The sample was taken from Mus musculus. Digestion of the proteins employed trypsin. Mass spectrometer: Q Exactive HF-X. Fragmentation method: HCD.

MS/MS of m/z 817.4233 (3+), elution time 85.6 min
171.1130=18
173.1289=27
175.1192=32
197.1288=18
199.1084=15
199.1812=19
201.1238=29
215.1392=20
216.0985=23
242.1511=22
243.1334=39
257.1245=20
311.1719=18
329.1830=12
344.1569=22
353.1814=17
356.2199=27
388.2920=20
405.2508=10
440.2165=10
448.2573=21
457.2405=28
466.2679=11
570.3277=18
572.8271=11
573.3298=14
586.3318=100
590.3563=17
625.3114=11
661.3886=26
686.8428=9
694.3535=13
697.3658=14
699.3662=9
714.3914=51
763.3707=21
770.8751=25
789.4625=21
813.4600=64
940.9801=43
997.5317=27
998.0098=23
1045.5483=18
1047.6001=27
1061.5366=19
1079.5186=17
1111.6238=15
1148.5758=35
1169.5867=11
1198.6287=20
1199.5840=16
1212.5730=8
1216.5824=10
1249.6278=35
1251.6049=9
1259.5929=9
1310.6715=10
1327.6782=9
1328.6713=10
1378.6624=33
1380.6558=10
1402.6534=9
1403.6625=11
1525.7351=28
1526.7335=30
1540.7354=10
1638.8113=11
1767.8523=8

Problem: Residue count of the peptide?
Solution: It contains 21 residues.

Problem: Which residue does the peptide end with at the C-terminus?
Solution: Residue: lysine (K).

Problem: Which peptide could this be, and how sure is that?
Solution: LSQQILELFETCQQQASDLKK
Certainty: secure

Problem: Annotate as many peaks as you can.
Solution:
  388.2920 y3
  590.3563 y5
  661.3886 y6
  1045.5483 y9
  1148.5758 y10
  1249.6278 y11
  625.3114 y11(2+)
  1378.6624 y12
  1525.7351 y13
  763.3707 y13(2+)
  1638.8113 y14
  1767.8523 y15
  940.9801 y16(2+)
  997.5317 y17(2+)
  1061.5366 y18(2+)
  201.1238 b2
  329.1830 b3
  457.2405 b4
  570.3277 b5
  573.3298 y5-17
  311.1719 b3-18
  440.2165 b4-17
  173.1289 a2
  344.1569 int(SQQ)
  356.2199 int(ILE)
  1526.7335 y13 M+1

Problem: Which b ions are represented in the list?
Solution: b2, b3, b4 and b5.